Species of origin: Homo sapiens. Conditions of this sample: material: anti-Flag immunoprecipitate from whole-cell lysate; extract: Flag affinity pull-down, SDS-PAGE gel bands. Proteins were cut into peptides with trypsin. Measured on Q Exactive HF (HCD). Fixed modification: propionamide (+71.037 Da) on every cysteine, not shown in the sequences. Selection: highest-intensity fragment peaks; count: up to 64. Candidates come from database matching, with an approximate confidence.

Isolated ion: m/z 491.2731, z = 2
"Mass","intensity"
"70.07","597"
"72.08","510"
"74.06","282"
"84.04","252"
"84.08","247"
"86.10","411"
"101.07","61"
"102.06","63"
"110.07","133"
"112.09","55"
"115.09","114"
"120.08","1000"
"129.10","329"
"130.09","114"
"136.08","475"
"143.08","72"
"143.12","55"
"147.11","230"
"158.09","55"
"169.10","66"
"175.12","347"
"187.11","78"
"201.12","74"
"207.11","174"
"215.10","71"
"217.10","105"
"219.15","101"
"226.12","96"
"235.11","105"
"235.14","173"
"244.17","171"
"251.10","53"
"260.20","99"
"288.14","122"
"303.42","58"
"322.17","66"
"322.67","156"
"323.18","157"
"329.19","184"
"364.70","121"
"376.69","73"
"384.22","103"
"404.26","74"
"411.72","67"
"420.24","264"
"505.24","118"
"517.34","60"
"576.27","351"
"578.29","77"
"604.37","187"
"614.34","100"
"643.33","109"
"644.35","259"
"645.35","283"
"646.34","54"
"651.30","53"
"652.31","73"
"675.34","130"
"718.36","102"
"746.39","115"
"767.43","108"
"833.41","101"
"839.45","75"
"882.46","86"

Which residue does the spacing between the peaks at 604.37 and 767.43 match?
Difference 163.06, in line with tyrosine (Y) (residue mass 163.06).

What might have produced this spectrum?
VDYSITKR
Match probability: 99%
Close rivals: nothing close

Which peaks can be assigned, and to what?
Imm-V (72.08); Imm-Y (136.08); Imm-L/I (86.10); y1 (175.12); Imm-T (74.06); Imm-K-NH3 (84.08); y5 (604.37); y6 (767.43); y6 2+ (384.22); y7 (882.46); a2 (187.11); y3 (404.26); b2 (215.10); y4 (517.34); y1-NH3 (158.09); Imm-R-NH3 (112.09)

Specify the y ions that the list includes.
y1, y3, y4, y5, y6 and y7.

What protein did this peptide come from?
Transformer-2 protein homolog alpha (TRA2A, Q13595), residues 192 to 199.

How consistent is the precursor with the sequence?
The theoretical m/z is 491.2718, which gives an error of +2.6 ppm.